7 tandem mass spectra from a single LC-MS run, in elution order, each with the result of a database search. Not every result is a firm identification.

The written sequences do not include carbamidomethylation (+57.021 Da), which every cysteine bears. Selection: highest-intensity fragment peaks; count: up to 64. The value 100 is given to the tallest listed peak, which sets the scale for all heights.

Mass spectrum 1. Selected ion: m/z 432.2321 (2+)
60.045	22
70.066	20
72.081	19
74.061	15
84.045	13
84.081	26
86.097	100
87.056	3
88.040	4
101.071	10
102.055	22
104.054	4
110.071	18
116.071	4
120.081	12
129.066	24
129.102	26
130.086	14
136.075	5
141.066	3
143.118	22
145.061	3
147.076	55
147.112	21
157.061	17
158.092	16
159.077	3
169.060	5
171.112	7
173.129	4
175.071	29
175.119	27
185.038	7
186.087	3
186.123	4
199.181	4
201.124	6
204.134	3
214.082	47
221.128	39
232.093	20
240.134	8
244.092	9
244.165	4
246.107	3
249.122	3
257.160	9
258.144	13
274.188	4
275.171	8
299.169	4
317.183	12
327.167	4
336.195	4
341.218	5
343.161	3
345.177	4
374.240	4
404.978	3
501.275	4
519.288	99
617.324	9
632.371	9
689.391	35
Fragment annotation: {"175.119": "y1", "274.188": "y2", "519.288": "y5", "632.371": "y6", "689.391": "y7", "175.071": "b2", "232.093": "b3", "345.177": "b4", "158.092": "y1-NH3", "257.160": "y2-NH3", "501.275": "y5-H2O", "336.195": "y7-H2O^2", "157.061": "b2-H2O", "214.082": "b3-H2O", "327.167": "b4-H2O", "60.045": "a1", "147.076": "a2", "317.183": "a4", "141.066": "GT-H2O internal", "143.118": "GL-CO internal", "145.061": "SG internal", "159.077": "GT internal", "171.112": "GL internal", "173.129": "LS-CO internal", "201.124": "LS internal", "240.134": "SGL-H2O internal", "246.107": "SGT internal", "258.144": "SGL internal", "72.081": "immonium V", "74.061": "immonium T", "86.097": "immonium L/I"}
Candidate: SSGLSGTVR (likely, 80%)

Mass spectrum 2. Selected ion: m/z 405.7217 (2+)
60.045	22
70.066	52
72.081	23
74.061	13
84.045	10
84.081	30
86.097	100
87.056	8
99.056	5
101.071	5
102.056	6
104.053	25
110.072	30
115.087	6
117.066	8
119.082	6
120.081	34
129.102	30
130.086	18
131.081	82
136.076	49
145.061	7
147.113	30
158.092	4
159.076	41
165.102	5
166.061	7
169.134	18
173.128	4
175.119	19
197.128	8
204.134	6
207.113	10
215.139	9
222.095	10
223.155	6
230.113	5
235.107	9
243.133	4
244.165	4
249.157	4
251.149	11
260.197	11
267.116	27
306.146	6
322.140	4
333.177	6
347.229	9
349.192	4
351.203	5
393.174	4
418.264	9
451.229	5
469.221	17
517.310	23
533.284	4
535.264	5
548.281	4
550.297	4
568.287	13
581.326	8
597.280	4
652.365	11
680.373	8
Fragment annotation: {"147.113": "y1", "260.197": "y2", "347.229": "y3", "418.264": "y4", "581.326": "y5", "652.365": "y6", "159.076": "b2", "230.113": "b3", "393.174": "b4", "129.102": "y1-H2O", "130.086": "y1-NH3", "60.045": "a1", "131.081": "a2", "207.113": "AY-CO internal", "235.107": "AY internal", "306.146": "AAY internal", "322.140": "YAS internal", "84.081": "immonium K-NH3", "86.097": "immonium L/I", "136.076": "immonium Y"}
Candidate: SAAYASLK (very likely, 90%)
Chemical formula: C36H59N9O12 | Precursor error: +0.7 ppm | Order taken from the database: S1-A2

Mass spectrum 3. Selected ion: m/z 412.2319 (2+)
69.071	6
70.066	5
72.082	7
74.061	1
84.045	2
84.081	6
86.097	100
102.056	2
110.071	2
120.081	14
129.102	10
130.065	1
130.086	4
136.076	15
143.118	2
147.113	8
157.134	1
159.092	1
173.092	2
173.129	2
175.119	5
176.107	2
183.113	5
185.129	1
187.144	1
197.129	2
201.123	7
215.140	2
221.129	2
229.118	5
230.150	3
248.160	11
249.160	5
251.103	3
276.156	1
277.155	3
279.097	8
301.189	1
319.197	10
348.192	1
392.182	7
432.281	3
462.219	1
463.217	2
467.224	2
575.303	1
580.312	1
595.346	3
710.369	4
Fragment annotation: {"147.113": "y1", "248.160": "y2", "319.197": "y3", "432.281": "y4", "595.346": "y5", "710.369": "y6", "229.118": "b2", "392.182": "b3", "129.102": "y1-H2O", "130.086": "y1-NH3", "230.150": "y2-H2O", "301.189": "y3-H2O", "201.123": "a2", "157.134": "LA-CO internal", "173.092": "AT internal", "185.129": "LA internal", "249.160": "YL-CO internal", "251.103": "DY-CO internal", "277.155": "YL internal", "279.097": "DY internal", "348.192": "YLA internal", "463.217": "DYLA internal", "74.061": "immonium T", "84.081": "immonium K-NH3", "86.097": "immonium L/I", "136.076": "immonium Y"}
Candidate: IDYLATK (very likely, 95%)
Chemical formula: C38H62N8O12 | Precursor error: +0.6 ppm | Order taken from the database: none

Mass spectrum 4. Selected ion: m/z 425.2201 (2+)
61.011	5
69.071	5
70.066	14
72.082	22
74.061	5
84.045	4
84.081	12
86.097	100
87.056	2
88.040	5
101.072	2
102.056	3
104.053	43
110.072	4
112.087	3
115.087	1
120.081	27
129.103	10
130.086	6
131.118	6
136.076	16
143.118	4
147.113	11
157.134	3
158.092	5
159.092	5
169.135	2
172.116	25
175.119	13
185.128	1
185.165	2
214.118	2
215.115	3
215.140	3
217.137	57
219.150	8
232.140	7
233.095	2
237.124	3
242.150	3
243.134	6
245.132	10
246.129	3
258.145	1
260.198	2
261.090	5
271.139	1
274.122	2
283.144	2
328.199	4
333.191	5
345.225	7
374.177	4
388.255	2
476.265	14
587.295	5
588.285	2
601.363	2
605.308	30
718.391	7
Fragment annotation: {"175.119": "y1", "232.140": "y2", "345.225": "y3", "476.265": "y4", "605.308": "y5", "718.391": "y6", "245.132": "b2", "374.177": "b3", "158.092": "y1-NH3", "215.115": "y2-NH3", "328.199": "y3-NH3", "587.295": "y5-H2O", "588.285": "y5-NH3", "217.137": "a2", "215.140": "LE-CO internal", "233.095": "EM-CO internal", "243.134": "LE internal", "261.090": "EM internal", "84.045": "immonium E-H2O", "86.097": "immonium L/I", "102.056": "immonium E", "104.053": "immonium M", "112.087": "immonium R-NH3"}
Candidate: MLEMIGR (very likely, 95%)
Chemical formula: C35H64N10O10S2 | Precursor error: +1.0 ppm | Order taken from the database: none

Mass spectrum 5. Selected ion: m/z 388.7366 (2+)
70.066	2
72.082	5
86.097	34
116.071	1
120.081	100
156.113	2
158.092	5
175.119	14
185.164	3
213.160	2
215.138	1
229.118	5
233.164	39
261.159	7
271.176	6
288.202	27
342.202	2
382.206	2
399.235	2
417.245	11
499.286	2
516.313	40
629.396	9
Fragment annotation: nothing assigned
Candidate: no reliable match

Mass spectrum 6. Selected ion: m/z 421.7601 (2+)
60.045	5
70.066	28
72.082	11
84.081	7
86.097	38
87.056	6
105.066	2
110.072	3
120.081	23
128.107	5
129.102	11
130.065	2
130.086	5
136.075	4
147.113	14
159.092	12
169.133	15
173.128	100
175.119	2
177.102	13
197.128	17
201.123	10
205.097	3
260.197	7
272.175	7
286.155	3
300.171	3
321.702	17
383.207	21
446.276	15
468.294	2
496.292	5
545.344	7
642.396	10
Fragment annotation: {"147.113": "y1", "260.197": "y2", "446.276": "y3", "545.344": "y4", "642.396": "y5", "321.702": "y5^2", "201.123": "b2", "129.102": "y1-H2O", "130.086": "y1-NH3", "60.045": "a1", "173.128": "a2", "169.133": "PV-CO internal", "197.128": "PV internal", "272.175": "WL-CO internal", "286.155": "VW internal", "300.171": "WL internal", "383.207": "PVW internal", "496.292": "IPVW internal", "70.066": "immonium P", "72.082": "immonium V", "84.081": "immonium K-NH3", "86.097": "immonium L/I", "159.092": "immonium W"}
Candidate: SIPVWLK (very likely, 90%)
Chemical formula: C42H67N9O9 | Precursor error: -0.6 ppm | Order taken from the database: S1-I2

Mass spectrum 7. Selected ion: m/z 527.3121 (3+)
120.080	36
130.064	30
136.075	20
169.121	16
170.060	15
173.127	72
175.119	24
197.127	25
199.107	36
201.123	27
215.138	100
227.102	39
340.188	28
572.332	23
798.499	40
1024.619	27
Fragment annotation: {"175.119": "y1", "572.332": "y4", "798.499": "y6", "215.138": "a2", "340.188": "LPE internal", "120.080": "immonium F"}
Candidate: ELSLLPELLFHLR (likely, 65%)

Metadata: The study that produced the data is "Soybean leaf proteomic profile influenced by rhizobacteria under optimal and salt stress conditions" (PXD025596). The sample is from Glycine max. Conditions of this sample: material: leaf; setting: growth chamber, vermiculite; time: 28 days after planting. Proteolysis: trypsin. Source instrument: Q Exactive HF.